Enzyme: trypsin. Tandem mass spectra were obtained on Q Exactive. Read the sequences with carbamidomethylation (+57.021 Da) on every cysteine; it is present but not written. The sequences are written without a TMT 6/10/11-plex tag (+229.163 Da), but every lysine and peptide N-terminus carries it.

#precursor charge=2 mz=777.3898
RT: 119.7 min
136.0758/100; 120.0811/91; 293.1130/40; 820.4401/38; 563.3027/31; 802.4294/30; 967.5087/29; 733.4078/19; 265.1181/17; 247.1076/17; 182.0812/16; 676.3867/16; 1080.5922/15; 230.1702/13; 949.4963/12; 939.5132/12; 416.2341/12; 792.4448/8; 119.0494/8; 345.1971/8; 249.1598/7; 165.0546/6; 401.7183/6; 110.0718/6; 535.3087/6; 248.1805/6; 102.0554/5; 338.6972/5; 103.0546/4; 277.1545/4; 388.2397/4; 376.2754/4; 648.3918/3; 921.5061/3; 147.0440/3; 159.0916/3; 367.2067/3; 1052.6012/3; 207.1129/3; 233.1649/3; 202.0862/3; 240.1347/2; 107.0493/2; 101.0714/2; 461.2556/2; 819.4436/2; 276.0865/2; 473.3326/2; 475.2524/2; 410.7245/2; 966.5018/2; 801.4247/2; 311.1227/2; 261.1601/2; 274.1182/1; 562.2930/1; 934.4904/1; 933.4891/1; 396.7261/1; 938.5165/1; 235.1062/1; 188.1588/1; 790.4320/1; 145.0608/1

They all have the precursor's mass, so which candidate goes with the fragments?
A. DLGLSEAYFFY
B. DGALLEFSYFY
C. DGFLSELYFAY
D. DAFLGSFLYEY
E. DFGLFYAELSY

D, that is, DAFLGSFLYEY. Matches (b and y ions) = 2 for A, 2 for B, 2 for C, 10 for D and 2 for E.

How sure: 0.99
Peak assignments: 136.0758 immonium Y | 120.0811 immonium F | 293.1130 y2-H2O+ | 820.4401 b6+ | 563.3027 b3+ | 802.4294 b6-H2O+ | 967.5087 b7+ | 733.4078 b5+ | 182.0812 y1+ | 676.3867 b4+ | 1080.5922 b8+ | 230.1702 cleaved tag | 949.4963 b7-H2O+ | 939.5132 a7+ | 416.2341 b2+ | 792.4448 a6+ | 345.1971 b1+ | 249.1598 int LY-CO | 535.3087 a3+ | 102.0554 immonium E | 277.1545 int LY | 388.2397 a2+ | 648.3918 a4+ | 1052.6012 a8+ | 207.1129 int SF-CO | 233.1649 int FL-CO | 311.1227 y2+ | 261.1601 int FL | 235.1062 int SF | 145.0608 int GS